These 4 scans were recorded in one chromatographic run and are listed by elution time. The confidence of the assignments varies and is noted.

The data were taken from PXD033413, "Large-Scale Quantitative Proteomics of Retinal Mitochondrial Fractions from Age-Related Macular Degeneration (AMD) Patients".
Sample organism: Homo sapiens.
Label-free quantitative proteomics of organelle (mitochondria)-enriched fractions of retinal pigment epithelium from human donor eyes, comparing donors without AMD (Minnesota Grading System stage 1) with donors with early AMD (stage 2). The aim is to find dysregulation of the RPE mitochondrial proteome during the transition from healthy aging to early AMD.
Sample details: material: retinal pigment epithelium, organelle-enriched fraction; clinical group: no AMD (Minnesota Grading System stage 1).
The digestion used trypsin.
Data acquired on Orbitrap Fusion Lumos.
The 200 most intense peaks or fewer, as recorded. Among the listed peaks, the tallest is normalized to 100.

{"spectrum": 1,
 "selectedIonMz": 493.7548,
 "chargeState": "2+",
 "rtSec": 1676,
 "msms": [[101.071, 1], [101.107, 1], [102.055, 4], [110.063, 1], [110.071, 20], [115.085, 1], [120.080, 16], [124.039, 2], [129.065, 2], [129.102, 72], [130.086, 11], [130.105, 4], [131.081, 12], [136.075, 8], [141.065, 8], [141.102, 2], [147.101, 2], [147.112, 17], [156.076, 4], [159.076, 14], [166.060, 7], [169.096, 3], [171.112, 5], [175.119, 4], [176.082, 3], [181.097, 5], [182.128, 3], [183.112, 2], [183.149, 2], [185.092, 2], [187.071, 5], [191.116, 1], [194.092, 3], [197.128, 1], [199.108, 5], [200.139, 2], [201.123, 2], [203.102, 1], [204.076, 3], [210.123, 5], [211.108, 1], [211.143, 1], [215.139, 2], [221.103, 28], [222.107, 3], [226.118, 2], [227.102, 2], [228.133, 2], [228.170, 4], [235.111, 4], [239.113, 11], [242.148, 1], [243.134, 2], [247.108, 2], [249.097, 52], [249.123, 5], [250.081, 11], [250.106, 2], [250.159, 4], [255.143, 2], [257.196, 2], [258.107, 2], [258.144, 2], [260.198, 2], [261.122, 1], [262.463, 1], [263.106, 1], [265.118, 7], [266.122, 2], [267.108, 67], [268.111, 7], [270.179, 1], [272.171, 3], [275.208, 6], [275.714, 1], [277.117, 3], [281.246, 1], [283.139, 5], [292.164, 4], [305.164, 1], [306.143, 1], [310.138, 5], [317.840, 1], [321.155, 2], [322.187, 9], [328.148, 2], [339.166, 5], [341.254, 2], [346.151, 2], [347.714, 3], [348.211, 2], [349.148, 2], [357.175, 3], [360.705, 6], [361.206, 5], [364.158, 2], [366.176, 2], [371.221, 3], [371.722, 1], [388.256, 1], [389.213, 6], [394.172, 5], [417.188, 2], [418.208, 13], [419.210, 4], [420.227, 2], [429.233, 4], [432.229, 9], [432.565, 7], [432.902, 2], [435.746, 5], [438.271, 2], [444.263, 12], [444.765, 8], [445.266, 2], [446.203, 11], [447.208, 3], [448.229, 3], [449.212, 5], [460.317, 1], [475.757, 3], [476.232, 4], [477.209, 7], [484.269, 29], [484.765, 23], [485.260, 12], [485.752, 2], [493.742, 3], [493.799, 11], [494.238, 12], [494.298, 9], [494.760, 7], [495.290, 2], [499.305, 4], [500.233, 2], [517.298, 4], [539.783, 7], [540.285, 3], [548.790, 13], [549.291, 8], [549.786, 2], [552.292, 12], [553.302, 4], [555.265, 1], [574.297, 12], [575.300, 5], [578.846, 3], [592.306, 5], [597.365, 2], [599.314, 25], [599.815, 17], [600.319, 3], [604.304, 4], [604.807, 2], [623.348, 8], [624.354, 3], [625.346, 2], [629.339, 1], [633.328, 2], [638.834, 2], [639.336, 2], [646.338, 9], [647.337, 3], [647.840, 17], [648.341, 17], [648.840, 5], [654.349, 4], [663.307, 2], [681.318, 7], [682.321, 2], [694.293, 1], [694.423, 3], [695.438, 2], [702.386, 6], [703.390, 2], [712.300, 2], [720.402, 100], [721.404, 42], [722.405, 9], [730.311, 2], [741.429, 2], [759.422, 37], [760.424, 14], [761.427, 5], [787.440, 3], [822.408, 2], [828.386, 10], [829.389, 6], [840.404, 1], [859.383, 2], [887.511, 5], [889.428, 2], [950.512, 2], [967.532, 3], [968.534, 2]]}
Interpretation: unknown

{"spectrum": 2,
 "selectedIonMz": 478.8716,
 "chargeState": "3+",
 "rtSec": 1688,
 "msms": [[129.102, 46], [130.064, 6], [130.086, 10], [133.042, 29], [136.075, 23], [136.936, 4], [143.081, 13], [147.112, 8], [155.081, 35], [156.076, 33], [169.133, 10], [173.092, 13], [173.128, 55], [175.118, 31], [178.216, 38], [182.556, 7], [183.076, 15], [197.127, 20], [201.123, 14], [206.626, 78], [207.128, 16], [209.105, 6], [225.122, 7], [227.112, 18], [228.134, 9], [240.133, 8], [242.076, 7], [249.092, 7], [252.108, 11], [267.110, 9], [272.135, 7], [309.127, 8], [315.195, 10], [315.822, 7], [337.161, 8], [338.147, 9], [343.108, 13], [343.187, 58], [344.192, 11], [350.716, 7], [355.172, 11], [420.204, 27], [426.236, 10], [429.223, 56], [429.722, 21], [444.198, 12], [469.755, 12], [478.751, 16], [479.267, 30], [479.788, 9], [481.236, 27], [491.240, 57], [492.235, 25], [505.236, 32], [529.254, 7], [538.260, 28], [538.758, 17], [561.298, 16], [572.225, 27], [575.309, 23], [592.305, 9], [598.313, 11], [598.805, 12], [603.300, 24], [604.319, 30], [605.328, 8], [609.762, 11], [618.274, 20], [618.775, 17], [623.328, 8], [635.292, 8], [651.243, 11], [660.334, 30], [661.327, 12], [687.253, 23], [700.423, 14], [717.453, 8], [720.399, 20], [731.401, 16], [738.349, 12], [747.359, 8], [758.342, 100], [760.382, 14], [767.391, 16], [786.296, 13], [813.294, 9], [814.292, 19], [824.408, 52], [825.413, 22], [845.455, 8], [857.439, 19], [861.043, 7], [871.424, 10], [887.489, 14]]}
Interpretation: no confident match

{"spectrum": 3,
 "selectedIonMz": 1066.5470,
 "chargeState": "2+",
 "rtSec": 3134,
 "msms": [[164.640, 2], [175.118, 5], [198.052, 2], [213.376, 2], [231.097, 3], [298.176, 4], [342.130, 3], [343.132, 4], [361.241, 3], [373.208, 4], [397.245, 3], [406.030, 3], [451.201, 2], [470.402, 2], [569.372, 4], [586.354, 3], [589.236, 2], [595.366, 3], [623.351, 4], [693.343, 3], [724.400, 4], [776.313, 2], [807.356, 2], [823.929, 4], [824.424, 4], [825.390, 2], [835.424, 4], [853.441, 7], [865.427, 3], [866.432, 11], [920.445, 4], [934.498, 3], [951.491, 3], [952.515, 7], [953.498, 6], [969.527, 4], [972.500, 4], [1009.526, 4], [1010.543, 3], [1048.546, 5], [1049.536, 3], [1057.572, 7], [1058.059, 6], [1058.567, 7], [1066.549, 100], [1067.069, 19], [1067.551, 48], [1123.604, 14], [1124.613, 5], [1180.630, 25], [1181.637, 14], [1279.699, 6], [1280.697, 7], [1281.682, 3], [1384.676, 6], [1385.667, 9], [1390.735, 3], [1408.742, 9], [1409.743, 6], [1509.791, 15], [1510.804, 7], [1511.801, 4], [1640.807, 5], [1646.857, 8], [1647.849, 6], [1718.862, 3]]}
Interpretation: no confident match
Part of the spectrum fits: ITTVAHTEVGPGPESSPVVVR, 2+, precursor 1066.57. Ions: 175.118 (y1), 623.351 (b6), 724.400 (b7), 853.441 (b8), 952.515 (b9), 1009.526 (b10), 1123.604 (y11), 1180.630 (y12), 1279.699 (y13), 1408.742 (y14), 1509.791 (y15), 1646.857 (y16)

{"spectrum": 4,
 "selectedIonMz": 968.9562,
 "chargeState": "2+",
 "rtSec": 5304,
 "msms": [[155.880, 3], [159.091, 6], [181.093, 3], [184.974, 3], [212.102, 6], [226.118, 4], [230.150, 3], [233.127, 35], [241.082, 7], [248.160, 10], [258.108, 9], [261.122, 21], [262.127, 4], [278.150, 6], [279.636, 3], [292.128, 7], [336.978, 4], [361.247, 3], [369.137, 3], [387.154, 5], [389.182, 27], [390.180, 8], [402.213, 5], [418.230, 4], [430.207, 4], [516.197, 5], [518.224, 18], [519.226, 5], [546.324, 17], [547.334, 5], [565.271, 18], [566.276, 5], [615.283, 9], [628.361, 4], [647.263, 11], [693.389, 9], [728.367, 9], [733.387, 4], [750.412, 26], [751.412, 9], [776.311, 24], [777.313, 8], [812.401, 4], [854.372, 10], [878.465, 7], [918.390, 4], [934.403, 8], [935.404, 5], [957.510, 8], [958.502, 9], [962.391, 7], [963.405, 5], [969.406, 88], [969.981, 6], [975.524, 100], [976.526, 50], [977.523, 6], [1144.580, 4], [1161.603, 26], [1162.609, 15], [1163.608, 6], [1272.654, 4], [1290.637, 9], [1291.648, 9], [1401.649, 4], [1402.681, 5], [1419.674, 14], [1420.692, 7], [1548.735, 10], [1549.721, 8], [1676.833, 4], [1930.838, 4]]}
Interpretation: unknown